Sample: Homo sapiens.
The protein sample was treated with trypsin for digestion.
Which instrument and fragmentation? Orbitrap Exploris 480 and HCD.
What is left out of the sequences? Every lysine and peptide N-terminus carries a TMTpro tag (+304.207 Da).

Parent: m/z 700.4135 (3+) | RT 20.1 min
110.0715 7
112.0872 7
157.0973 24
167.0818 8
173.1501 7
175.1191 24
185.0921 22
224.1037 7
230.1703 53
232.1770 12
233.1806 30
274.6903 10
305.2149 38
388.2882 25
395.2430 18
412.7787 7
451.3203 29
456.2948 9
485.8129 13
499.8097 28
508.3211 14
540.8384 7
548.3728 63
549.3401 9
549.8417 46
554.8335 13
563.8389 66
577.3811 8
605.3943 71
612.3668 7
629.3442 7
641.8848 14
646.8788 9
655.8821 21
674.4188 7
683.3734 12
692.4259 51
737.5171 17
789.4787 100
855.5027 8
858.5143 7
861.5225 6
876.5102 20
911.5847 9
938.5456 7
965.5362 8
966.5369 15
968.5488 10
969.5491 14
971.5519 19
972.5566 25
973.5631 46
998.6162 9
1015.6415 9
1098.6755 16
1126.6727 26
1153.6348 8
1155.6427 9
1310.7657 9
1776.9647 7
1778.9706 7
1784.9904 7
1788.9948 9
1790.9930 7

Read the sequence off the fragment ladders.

Precursor record: m/z 700.4135 | charge 3+ | neutral mass 2098.219 Da.

y series read C-terminus first; origin at water plus a proton (19.018):
y1 451.3203: +432.3025 = K(+304.21)
y2 548.3728: +97.0525 = P
y3 605.3943: +57.0215 = G
y4 692.4259: +87.0316 = S
y5 789.4787: +97.0528 = P
y6 876.5102: +87.0315 = S
y7 973.5631: +97.0529 = P
The last y ion falls 1125.66 short of MH+, which corresponds to a gap (residues unknown)

From a start of one proton (1.007), the b ions read from the N-terminal end:
b1 737.5171: +736.5098 = K(+304.21) with the terminal +304.21
b3 911.5847: +174.0676 = possibly S + S
b4 998.6162: +87.0315 = S
b5 1126.6727: +128.0565 = Q
b7 1310.7657: +184.0930 = a gap, perhaps P + S

Partial sequence: K{174.0676}SQPSPSGPK.

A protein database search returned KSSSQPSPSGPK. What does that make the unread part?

Gap 174.0676 -> SS (174.064)
Total: 2098.220 Da calculated, 2098.219 Da from the precursor.

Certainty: 99%
Fragment assignments: 789.4787 = y5, 605.3943 = y3, 563.8389 = b5^2+, 548.3728 = y2, 692.4259 = y4, 973.5631 = y7, 305.2149 = cleaved tag, 451.3203 = y1, 499.8097 = b4^2+, 1126.6727 = b5, 157.0973 = int PS-CO, 185.0921 = int PS, 655.8821 = b7^2+, 876.5102 = y6, 395.2430 = y5^2+, 737.5171 = b1, 1098.6755 = a5, 554.8335 = b5-H2O^2+, 274.6903 = y2^2+, 998.6162 = b4, 456.2948 = b3^2+, 646.8788 = b7-H2O^2+, 911.5847 = b3, 1310.7657 = b7, 167.0818 = int PS-H2O, 612.3668 = b6^2+, 629.3442 = y10-H2O^2+, 412.7787 = b2^2+, 674.4188 = y4-H2O